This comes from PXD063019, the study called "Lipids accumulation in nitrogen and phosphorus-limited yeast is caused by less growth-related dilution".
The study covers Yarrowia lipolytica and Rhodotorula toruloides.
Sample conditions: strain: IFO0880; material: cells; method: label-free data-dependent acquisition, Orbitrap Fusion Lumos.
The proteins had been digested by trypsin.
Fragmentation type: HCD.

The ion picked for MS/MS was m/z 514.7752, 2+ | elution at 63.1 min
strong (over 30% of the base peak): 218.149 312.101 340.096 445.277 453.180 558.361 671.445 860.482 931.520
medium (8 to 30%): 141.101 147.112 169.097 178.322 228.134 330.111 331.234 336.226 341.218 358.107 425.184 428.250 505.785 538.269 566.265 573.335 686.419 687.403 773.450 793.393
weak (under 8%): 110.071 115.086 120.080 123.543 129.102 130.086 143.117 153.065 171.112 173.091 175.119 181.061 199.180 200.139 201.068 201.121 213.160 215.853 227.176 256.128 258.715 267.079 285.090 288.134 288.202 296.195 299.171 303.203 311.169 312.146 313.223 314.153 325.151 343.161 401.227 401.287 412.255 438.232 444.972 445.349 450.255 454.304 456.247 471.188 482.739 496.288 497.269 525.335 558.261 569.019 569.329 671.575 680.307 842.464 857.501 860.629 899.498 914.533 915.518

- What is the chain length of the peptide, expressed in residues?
  Residue count: 8.

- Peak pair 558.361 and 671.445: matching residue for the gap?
  Spacing 113.084 -> leucine or isoleucine (L/I), residue mass 113.084.

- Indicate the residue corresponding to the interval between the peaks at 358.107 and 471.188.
  Spacing 113.081 -> leucine or isoleucine (L/I), residue mass 113.084.

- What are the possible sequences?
  EC(nem)LINIAK (secure)

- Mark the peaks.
  129.102 -> y1-H2O+ | 130.086 -> y1-NH3+ | 147.112 -> y1+ | 199.180 -> internal-LI-CO | 200.139 -> y2-H2O+ | 201.121 -> y2-NH3+ | 218.149 -> y2+ | 227.176 -> internal-LI | 228.134 -> internal-IN | 299.171 -> internal-NIA | 313.223 -> y3-H2O+ | 330.111 -> a2+ | 331.234 -> y3+ | 336.226 -> y6++ | 340.096 -> b2-H2O+ | 341.218 -> internal-LIN | 358.107 -> b2+ | 412.255 -> internal-INIA | 428.250 -> y4-NH3+ | 445.277 -> y4+ | 450.255 -> y7++ | 453.180 -> b3-H2O+ | 454.304 -> internal-LINI | 471.188 -> b3+ | 558.361 -> y5+ | 566.265 -> b4-H2O+ | 671.445 -> y6+ | 680.307 -> b5-H2O+ | 793.393 -> b6-H2O+ | 899.498 -> y7+

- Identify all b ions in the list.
  b2 and b3.

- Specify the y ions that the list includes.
  y1, y2, y3, y4, y5, y6 and y7.

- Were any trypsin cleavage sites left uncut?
  There are none.